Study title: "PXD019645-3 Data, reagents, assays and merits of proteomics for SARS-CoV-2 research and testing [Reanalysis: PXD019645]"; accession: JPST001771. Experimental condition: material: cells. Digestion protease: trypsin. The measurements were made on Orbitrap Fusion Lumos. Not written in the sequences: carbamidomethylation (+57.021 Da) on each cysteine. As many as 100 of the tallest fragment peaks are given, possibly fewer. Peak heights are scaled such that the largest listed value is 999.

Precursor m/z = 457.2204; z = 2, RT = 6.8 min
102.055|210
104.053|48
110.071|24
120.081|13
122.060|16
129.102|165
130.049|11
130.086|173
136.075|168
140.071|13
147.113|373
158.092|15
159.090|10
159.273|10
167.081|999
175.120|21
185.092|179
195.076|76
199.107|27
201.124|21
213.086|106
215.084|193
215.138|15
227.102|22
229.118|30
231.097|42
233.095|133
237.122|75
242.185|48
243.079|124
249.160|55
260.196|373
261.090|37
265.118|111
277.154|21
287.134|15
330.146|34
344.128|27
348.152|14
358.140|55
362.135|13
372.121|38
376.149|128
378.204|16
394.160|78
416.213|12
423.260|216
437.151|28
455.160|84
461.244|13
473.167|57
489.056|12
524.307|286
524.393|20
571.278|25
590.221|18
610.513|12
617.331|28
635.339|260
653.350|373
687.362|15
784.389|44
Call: EMETYLK, probability 0.99
Modified residues: none
Chemical formula: C40H64N8O14S
Theoretical neutral mass: 912.4263 Da
Precursor error: -0.0 ppm
Matched intensity: 64%
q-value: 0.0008
Order not shown by the fragments: none
Fragment assignments:
y(1)	147.113
y(5)	653.350
y(2)	260.196
y(4)	524.307
y(5)-H2O	635.339
y(3)	423.260
a(1)	102.055
y(1)-NH3	130.086
immonium Y	136.075
y(1)-H2O	129.102
a(2)	233.095
internal-ETY-H2O	376.149
b(2)-H2O	243.079
internal-TY	265.118
internal-ET-H2O	213.086
internal-ETY	394.160
internal-TY-CO	237.122
b(4)-H2O	473.167
internal-YL-CO	249.160
y(2)-H2O	242.185
immonium M	104.053
y(6)	784.389
internal-ET	231.097
b(3)-H2O	372.121
b(2)	261.090
internal-YL	277.154
internal-TYL	378.204
a(3)	362.135